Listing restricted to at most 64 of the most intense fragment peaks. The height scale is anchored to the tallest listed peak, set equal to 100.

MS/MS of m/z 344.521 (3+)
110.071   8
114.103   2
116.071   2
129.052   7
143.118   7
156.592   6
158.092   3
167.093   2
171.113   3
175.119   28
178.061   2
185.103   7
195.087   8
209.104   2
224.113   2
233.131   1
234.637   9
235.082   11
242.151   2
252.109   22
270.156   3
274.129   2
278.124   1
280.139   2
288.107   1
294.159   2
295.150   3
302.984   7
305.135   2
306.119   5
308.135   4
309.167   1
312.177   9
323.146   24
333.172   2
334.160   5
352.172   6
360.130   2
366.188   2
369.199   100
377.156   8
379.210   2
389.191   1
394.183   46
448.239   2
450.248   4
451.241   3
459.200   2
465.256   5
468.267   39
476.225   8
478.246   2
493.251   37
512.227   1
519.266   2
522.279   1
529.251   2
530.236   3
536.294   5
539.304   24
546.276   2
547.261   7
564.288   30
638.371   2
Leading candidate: NHAAVAVGHR
Confidence: 99%
Bonds covered: 8 of 9
Neutral mass: 1030.541 Da
Order not fixed by the main ion series: N1-H2
Peak identities:
175.12	y(1)
312.18	y(2)
156.59	y(2)^2
369.20	y(3)
185.10	y(3)^2
468.27	y(4)
234.64	y(4)^2
539.30	y(5)
270.16	y(5)^2
638.37	y(6)
252.11	b(2)
323.15	b(3)
394.18	b(4)
493.25	b(5)
564.29	b(6)
158.09	y(1)-NH3
352.17	y(3)-NH3
451.24	y(4)-NH3
522.28	y(5)-NH3
235.08	b(2)-NH3
305.14	b(3)-H2O
306.12	b(3)-NH3
377.16	b(4)-NH3
476.23	b(5)-NH3
546.28	b(6)-H2O
547.26	b(6)-NH3
224.11	a(2)
295.15	a(3)
366.19	a(4)
465.26	a(5)
536.29	a(6)
143.12	int AV-CO
167.09	int GH-CO
171.11	int AV
195.09	int GH
209.10	int HA
242.15	int AAV
280.14	int HAA
379.21	int HAAV
110.07	immonium H

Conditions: The analysed material came from Homo sapiens. Fragmentation was carried out by HCD.